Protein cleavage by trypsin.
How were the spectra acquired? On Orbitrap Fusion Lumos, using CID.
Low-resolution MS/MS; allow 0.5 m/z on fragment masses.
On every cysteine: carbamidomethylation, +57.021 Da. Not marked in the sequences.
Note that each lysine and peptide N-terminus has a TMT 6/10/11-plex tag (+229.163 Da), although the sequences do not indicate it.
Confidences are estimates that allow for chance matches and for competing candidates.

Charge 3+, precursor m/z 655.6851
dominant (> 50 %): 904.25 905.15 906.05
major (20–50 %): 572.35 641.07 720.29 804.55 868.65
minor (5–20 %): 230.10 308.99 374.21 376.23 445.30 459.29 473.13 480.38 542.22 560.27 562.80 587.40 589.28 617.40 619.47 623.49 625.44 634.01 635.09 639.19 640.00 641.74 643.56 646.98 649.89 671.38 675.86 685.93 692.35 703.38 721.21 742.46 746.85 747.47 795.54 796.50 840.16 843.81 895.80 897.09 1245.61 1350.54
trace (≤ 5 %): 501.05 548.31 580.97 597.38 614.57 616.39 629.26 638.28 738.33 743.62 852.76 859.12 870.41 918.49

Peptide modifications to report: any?
No modification to report.

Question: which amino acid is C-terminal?
Lysine, written K.

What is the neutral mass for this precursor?
1964.033 Da. Working: subtract the proton mass 1.00728 from the m/z, then multiply by 3.

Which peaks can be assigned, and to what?
720.29 -> b5, 572.35 -> y3-NH3, 623.49 -> y9(2+), 746.85 -> y11(2+), 376.23 -> y1, 840.16 -> y13(2+), 795.54 -> b13(2+), 639.19 -> b10(2+), 742.46 -> y5-NH3, 473.13 -> b3, 560.27 -> b4, 671.38 -> y4-NH3, 589.28 -> y3, 721.21 -> b5+i, 542.22 -> b4-H2O, 1245.61 -> y9, 445.30 -> a3, 649.89 -> p-H2O(3+), 374.21 -> b2, 918.49 -> b7, 743.62 -> y5-NH3+i

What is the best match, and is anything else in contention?
GSVSCPTCQAVGRK
Match probability: 0.99

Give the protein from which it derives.
Zinc finger protein 512 (Znf512, Q69Z99), residues 170 to 183 (other genes whose proteins hold it: 1).

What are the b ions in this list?
b2, b3, b4, b5, b7, b10 and b13.

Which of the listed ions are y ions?
y1, y3, y9, y11 and y13.

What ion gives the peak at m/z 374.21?
The ion b2 gives the peak at m/z 374.21; it corresponds to the first 2 residues (GS), charge 1+.